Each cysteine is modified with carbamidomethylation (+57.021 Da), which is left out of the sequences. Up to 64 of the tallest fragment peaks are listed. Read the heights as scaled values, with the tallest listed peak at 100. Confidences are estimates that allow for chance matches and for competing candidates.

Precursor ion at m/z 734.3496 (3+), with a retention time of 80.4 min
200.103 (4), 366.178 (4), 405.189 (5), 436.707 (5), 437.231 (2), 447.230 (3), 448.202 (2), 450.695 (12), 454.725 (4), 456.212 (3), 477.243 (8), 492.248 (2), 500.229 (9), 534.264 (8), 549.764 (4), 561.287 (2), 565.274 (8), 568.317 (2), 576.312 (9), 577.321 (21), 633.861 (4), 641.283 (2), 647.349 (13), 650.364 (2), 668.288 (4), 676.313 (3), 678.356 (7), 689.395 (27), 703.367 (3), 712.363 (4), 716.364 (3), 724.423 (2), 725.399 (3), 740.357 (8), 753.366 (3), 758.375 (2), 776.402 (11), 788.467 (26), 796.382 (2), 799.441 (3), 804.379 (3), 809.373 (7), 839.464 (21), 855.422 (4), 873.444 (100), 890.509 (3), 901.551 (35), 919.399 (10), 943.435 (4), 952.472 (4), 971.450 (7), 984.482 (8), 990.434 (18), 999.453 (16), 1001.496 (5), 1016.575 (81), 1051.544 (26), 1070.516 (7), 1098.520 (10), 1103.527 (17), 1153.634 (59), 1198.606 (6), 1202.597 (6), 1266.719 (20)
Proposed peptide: MRHDTVCVVLADQDLDEGK - firm
Calculated monoisotopic mass: 2200.0253 Da
Backbone bonds with an ion: 11 of 18
Precursor neutral mass: 2200.027 Da
Residues the ladder does not order: M1-T5, D16-K19
Peak labels: y4 (448.202), b7++ (450.695), b8++ (500.229), b9++ (549.764), y5 (561.287), b5 (641.283), y6 (676.313), b6 (740.357), y7 (804.379), y8 (919.399), a8 (971.450), y9 (990.434), b8 (999.453), b9 (1098.520), y10 (1103.527), y11 (1202.597)
Probable second peptide in the scan: VGVKPVGSDPDFQPELSGAGSR (3+, m/z 733.71): y5 (447.230), y6 (534.264), y7 (647.349), b9 (839.464), y9 (873.444), y10 (1001.496), b11 (1051.544), b12 (1198.606)

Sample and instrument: Organisms in this study: Homo sapiens and Toxoplasma gondii RH. Sample details: strain: RH AP2XII-1 mAID / AP2XI-2 mAID; material: infected human foreskin fibroblast cells; genotype: AP2XII-1 and AP2XI-2 conditional double knockdown (auxin-inducible degron); treatment: indole-3-acetic acid (AP2 depletion); time: 48 h; medium: DMEM with 10% fetal bovine serum. Peptides were generated by digestion with trypsin. Measurements were performed with Q Exactive HF as the instrument.